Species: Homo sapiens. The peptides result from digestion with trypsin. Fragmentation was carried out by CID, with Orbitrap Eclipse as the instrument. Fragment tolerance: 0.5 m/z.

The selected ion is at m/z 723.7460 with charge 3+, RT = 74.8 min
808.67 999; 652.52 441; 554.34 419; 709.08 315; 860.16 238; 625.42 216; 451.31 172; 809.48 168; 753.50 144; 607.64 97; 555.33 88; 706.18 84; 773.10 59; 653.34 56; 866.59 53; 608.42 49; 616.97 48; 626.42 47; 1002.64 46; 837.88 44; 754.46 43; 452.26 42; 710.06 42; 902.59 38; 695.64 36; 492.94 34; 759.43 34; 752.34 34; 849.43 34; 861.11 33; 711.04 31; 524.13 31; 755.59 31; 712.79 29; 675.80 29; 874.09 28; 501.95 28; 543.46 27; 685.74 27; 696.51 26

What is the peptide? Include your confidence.
- [+304.2071]-VNQIGSVTEAIQACK[+304.2071] - high, 99%

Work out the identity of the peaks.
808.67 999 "b13++"; 652.52 441 "b10++"; 554.34 419 "y2+"; 709.08 315 "b11++"; 860.16 238 "b14++"; 625.42 216 "y3+"; 451.31 172 "y1+"; 809.48 168 "?"; 753.50 144 "y4+"; 607.64 97 "?"; 555.33 88 "y2+ M+1"; 706.18 84 "y11++"; 773.10 59 "b12++"; 653.34 56 "?"; 866.59 53 "y5+"; 608.42 49 "?"; 616.97 48 "b9++"; 626.42 47 "y3+ M+1"; 1002.64 46 "b7+"; 837.88 44 "?"; 754.46 43 "y4+ M+1"; 452.26 42 "y1+ M+1"; 710.06 42 "?"; 902.59 38 "?"; 695.64 36 "?"; 492.94 34 "?"; 759.43 34 "b4+"; 752.34 34 "?"; 849.43 34 "?"; 861.11 33 "?"; 711.04 31 "?"; 524.13 31 "?"; 755.59 31 "?"; 712.79 29 "?"; 675.80 29 "?"; 874.09 28 "?"; 501.95 28 "b7++"; 543.46 27 "?"; 685.74 27 "?"; 696.51 26 "?"